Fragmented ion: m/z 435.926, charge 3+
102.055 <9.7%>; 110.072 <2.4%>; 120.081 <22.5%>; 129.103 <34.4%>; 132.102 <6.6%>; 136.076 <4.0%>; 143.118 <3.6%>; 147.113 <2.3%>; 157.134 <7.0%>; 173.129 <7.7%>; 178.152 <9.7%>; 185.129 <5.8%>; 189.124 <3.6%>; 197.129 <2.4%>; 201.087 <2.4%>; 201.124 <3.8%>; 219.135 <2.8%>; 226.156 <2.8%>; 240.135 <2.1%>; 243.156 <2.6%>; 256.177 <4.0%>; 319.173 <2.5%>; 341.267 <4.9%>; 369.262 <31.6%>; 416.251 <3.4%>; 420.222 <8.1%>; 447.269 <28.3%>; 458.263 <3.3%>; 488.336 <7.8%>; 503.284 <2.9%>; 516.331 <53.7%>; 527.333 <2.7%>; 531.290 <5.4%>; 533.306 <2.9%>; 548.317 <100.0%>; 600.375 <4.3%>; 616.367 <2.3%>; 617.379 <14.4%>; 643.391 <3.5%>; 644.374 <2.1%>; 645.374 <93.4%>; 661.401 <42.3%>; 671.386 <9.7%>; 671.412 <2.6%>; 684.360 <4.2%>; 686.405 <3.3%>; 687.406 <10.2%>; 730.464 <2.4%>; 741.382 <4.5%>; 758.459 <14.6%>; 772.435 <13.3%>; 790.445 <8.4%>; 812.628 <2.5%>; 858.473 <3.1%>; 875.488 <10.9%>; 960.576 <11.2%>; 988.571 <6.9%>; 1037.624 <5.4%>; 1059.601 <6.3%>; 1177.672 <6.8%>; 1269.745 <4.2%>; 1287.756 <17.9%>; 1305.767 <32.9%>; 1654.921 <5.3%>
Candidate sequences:
  RVLFELTGRSK (very strong)
Modifications: none
Chemical formula: C58H100N18O16
Calculated monoisotopic mass: 1304.7565 Da
Protein: AP-1 complex subunit mu-2 (AP1M2, Q9Y6Q5)
Measured neutral mass: 1304.756 Da
Peak annotations: 147.11 is y1, 447.27 is y4, 548.32 is y5, 661.40 is y6, 790.45 is y7, 256.18 is b2, 369.26 is b3, 516.33 is b4, 645.37 is b5, 758.46 is b6, 129.10 is y1-H2O, 531.29 is y5-NH3, 643.39 is y6-H2O, 644.37 is y6-NH3, 772.44 is y7-H2O, 120.08 is b2-NH3++, 341.27 is a3, 488.34 is a4, 617.38 is a5, 730.46 is a6, 1305.77 is precursor, 102.06 is immonium E

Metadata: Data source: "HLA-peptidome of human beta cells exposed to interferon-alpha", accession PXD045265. The analysed material came from Homo sapiens. Which protease was used? None; the peptides were measured undigested. The experiment used Q Exactive HF as its mass spectrometer.